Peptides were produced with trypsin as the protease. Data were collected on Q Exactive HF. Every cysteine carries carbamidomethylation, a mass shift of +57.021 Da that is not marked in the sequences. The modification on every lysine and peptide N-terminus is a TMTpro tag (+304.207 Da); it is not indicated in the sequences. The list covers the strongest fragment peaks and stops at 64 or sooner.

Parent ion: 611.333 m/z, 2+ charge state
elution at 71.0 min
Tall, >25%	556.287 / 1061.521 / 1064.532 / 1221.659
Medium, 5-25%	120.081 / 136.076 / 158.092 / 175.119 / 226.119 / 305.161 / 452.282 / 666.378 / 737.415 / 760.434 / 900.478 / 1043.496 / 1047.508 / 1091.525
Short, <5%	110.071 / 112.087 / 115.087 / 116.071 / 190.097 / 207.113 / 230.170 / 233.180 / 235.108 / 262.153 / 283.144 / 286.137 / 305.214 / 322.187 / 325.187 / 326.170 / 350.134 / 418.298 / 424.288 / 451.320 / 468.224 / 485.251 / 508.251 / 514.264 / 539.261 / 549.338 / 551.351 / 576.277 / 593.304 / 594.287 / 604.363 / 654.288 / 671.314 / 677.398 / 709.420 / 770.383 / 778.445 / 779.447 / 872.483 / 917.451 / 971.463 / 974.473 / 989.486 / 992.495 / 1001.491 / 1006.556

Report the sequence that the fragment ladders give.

With m/z 611.333 and charge 2+, the precursor has a neutral mass of 1220.651 Da.

y series, reading in from the C-terminus, initial value water plus a proton (19.018):
y1 175.119: +156.101 = R
y2 322.187: +147.068 = F
y3 485.251: +163.064 = Y
y4 556.287: +71.036 = A
y5 671.314: +115.027 = D
y6 770.383: +99.069 = V
Taking the last y ion from MH+ leaves 451.28 = F with the terminal +304.21

Reading from the N-terminal end, the b series starts at a proton (1.007):
b1 452.282: +451.275 = F with the terminal +304.21
b2 551.351: +99.069 = V
b3 666.378: +115.027 = D
b4 737.415: +71.037 = A
b5 900.478: +163.063 = Y
Between the last b ion and the whole peptide (MH+ - H2O): 303.17 = perhaps F + R (order unknown)

Match: FVDAYFR, calculated mass 1220.651 Da.

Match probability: 99%
Marked peaks: 112.087 immonium R-NH3, 120.081 immonium F, 136.076 immonium Y, 158.092 y(1)-NH3, 175.119 y(1), 305.161 y(2)-NH3, 305.214 tag ion, 322.187 y(2), 350.134 internal-DAY, 424.288 a(1), 452.282 b(1), 468.224 y(3)-NH3, 485.251 y(3), 539.261 y(4)-NH3, 551.351 b(2), 556.287 y(4), 654.288 y(5)-NH3, 666.378 b(3), 671.314 y(5), 709.420 a(4), 737.415 b(4), 770.383 y(6), 872.483 a(5), 900.478 b(5), 1221.659 precursor